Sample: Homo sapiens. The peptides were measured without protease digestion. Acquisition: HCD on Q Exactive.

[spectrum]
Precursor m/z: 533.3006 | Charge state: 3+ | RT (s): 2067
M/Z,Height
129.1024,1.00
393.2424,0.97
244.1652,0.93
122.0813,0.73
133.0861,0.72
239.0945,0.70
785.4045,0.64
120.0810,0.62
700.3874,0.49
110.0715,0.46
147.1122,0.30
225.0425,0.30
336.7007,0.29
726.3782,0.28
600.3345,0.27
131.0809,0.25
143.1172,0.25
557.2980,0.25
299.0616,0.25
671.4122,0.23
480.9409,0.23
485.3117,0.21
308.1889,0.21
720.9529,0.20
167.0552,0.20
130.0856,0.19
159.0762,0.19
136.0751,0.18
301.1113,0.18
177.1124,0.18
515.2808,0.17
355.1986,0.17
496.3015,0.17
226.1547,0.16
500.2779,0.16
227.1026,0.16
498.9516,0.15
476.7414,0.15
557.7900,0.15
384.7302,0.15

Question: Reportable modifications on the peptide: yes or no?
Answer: No, none to report.

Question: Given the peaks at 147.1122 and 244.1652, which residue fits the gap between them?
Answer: The peaks are 97.0530 apart, matching proline (P) with residue mass 97.0528.

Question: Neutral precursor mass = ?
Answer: Taking the proton mass 1.00728 off the m/z and then multiplying by 3 gives 1596.880 Da.

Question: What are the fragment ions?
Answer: y1 +K (147.1122), y2 +P (244.1652), y4 +IQ (485.3117), y5 +D (600.3345), y7 +GQ (785.4045), b4 (496.3015), b6 +FG (700.3874), b10++ (557.2980), b13++ +IQP (726.3782), y1-H2O (129.1024), y1-NH3 (130.0856), y2-H2O (226.1547), y3-NH3 (355.1986), GQD internal (301.1113), F immonium (120.0810)

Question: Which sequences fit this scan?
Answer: RPKNFGIGQDIQPK
Certainty: high
Not ruled out: none

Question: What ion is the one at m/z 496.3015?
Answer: Ion: b4. m/z: 496.3015. Corresponds to the first 4 residues (RPKN), charge 1+.

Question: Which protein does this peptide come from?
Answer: Large ribosomal subunit protein eL8 (RPL7A, P62424), residues 35 to 48.